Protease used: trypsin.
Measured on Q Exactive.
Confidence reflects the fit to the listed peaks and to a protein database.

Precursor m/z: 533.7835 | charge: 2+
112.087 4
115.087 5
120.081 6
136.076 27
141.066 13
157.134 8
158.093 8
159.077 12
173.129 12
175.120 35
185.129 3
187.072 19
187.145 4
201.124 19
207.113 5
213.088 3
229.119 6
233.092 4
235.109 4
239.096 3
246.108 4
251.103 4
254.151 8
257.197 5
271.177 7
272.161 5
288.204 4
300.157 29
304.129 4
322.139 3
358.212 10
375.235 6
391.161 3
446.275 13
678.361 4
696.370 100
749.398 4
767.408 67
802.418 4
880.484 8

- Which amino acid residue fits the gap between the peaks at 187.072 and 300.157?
  Spacing 113.085 -> leucine or isoleucine (L/I), residue mass 113.084.

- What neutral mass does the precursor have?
  Taking the proton mass 1.00728 off the m/z and then multiplying by 2 gives 1065.552 Da.

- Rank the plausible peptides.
  ADLAYSASLR
Chance of being right: 0.99
Next best: none

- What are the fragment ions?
  Imm-R-NH3 = 112.09; Imm-Y = 136.08; internal LA-CO = 157.13; y1-NH3 = 158.09; a2 = 159.08; internal SL-CO = 173.13; y1 = 175.12; internal LA = 185.13; b2 = 187.07; internal SL = 201.12; internal AY-CO = 207.11; internal DL = 229.12; internal YS-H2O = 233.09; internal AY = 235.11; internal SAS = 246.11; internal YS = 251.10; y2-NH3 = 271.18; a3 = 272.16; y2 = 288.20; b3 = 300.16; internal AYS-H2O = 304.13; internal AYS = 322.14; y3-NH3 = 358.21; y3 = 375.24; y4 = 446.28; y6-H2O = 678.36; y6 = 696.37; y7-H2O = 749.40; y7 = 767.41; y8 = 880.48

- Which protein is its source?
  Uncharacterized protein (HMPREF9195_00382, A0AA87TFM0, Treponema medium), residues 852 to 861.

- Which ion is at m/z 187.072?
  m/z 187.072 is assigned as b2, that is, the first 2 residues (AD), charge 1+.

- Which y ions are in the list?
  y1, y2, y3, y4, y6, y7 and y8.

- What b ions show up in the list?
  b2 and b3.